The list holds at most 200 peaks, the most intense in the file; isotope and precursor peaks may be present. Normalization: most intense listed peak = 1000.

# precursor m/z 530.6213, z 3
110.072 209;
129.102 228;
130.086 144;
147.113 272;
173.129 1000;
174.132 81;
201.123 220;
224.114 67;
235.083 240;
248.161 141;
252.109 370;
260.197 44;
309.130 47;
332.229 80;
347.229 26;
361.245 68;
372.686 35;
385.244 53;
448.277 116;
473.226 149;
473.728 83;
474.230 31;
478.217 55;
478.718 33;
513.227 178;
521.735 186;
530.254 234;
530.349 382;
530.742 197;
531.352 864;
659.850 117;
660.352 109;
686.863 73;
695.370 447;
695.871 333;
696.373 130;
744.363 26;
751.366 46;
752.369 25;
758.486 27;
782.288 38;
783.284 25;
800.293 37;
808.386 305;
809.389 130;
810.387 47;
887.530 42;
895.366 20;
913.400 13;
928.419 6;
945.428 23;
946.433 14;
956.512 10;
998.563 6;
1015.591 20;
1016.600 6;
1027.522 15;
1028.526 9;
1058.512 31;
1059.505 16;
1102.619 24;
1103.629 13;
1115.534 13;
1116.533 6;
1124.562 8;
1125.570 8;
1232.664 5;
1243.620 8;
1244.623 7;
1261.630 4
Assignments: 129.102 y(1)-18, 130.086 y(1)-17, 147.113 y(1), 173.129 a(2), 174.132 a(2) iso1, 201.123 b(2), 332.229 y(3), 659.850 y(12)^2+, 660.352 y(12)^2+ iso1, 686.863 y(13)-17^2+, 695.370 y(13)^2+, 695.871 y(13)^2+ iso1, 696.373 y(13)^2+ iso2, 758.486 y(7), 887.530 y(8), 998.563 y(9)-17, 1015.591 y(9), 1016.600 y(9) iso1, 1102.619 y(10), 1103.629 y(10) iso1
Interpretation: SIASESQENKAIGKK (confidence 0.99)
Modified residues: none
Formula: C66H116N20O25
Calculated monoisotopic mass: 1588.8420 Da
Matched intensity: 42%
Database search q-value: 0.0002
Species: Mus musculus
Precursor neutral mass: 1588.842 Da
Probably co-isolated: NHGMGDTSIK/2 at m/z 530.25, with 252.109 b(2), 260.197 y(2), 309.130 b(3), 347.229 y(3), 448.277 y(4), 751.366 y(7), 808.386 y(8)

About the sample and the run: Species sampled: Mus musculus. Sample details: material: nuclear extract; extract: GFP-trap immunoprecipitate. The protease used was trypsin. Peptides were fragmented with HCD and the spectra were recorded on Q Exactive HF-X.